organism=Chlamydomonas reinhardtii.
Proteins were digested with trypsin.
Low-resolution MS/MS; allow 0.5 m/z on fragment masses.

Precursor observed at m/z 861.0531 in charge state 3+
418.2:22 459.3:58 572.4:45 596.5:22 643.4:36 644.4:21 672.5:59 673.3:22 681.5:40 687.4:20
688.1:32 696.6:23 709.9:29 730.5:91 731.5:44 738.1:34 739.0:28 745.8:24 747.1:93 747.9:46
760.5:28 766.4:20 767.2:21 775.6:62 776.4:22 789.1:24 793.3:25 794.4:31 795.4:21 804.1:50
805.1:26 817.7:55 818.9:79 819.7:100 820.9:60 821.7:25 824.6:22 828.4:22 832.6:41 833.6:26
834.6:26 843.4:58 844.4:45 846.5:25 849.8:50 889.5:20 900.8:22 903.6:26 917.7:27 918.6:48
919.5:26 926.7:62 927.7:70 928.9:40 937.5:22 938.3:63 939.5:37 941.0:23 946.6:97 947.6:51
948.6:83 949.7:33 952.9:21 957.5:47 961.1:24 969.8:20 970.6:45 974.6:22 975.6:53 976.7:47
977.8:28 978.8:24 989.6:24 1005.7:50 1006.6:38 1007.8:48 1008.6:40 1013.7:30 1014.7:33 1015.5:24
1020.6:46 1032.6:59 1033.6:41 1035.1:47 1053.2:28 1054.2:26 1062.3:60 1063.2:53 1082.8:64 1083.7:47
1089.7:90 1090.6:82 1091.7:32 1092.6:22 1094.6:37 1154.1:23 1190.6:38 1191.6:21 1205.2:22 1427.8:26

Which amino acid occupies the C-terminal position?
Arginine, written R.

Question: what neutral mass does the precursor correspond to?
The calculation (m/z − 1.00728) × 3 returns 2580.137 Da.

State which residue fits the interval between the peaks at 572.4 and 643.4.
Between the peaks lies a gap of 71.0, matching alanine (A), for which the residue mass is 71.0.

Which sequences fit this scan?
GFGRPGGMGMGGGAGGGMGGGGMSALGNLR (confidence 99%)

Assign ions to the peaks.
747.1 [b18++], 730.5 [y7], 1089.7 [y12], 948.6 [b10], 1082.8 [y26++], 775.6 [b19++], 926.7 [b23++], 1062.3 [b26++], 1032.6 [y11], 459.3 [y4], 817.7 [y20++], 975.6 [y10], 804.1 [b20++], 1005.7 [y24++ or b25++], 918.6 [y9], 572.4 [y5], 731.5 [y7 M+1], 832.6 [b21++], 1033.6 [y11 M+1], 681.5 [b17++], 1190.6 [b14], 643.4 [y6], 949.7 [b10 M+1], 760.5 [b8 or y18++], 1053.2 [b26-H2O++], 917.7 [b23-H2O++], 919.5 [y9 M+1], 793.3 [y28+++], 789.1 [y19++], 961.1 [b24-H2O++], 696.6 [y16++], 418.2 [b4], 1191.6 [b14 M+1], 766.4 [b19-H2O++]